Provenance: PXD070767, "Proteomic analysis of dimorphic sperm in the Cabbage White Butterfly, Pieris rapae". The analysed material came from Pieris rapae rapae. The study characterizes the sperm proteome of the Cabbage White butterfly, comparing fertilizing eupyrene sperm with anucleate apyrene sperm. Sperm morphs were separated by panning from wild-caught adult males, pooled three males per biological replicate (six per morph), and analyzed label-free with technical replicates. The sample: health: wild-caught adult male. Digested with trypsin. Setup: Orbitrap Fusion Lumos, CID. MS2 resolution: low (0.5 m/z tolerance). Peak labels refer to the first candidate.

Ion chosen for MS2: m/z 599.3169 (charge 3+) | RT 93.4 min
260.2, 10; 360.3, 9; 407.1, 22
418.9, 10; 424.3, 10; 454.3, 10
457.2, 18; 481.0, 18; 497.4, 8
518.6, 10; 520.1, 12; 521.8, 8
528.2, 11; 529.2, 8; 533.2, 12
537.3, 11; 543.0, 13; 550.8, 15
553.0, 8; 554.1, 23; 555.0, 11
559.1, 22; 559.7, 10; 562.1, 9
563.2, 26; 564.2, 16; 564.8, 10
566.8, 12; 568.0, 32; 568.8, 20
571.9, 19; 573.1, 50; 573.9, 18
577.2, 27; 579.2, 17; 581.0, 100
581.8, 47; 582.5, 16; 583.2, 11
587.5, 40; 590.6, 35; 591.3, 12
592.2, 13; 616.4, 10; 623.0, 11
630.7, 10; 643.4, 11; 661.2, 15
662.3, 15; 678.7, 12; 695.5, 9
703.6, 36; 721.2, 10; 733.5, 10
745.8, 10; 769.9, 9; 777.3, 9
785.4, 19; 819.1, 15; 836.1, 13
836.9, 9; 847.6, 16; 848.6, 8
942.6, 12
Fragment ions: 407.1 -> y3 +TMR, 520.1 -> y4 +I, 577.2 -> y5 +G, 721.2 -> y7 +GS, 418.9 -> y8++ +D, 568.0 -> y10++ +WI, 785.4 -> y14++, 562.1 -> b5, 661.2 -> b6 +V, 481.0 -> b8++ +WI, 566.8 -> b10++ +DG, 695.5 -> b13++ +SGI, 745.8 -> b14++ +T
Candidates:
- ILATYVWIDGSGITMR (confidence 99%)
Monoisotopic mass: 1794.9338 Da; Precursor mass error: -2.8 ppm; Cleavages seen: 10 of 15; Precursor neutral mass: 1794.929 Da; Residues whose order the peaks leave open: A3-Y5, W7-I8, M15-R16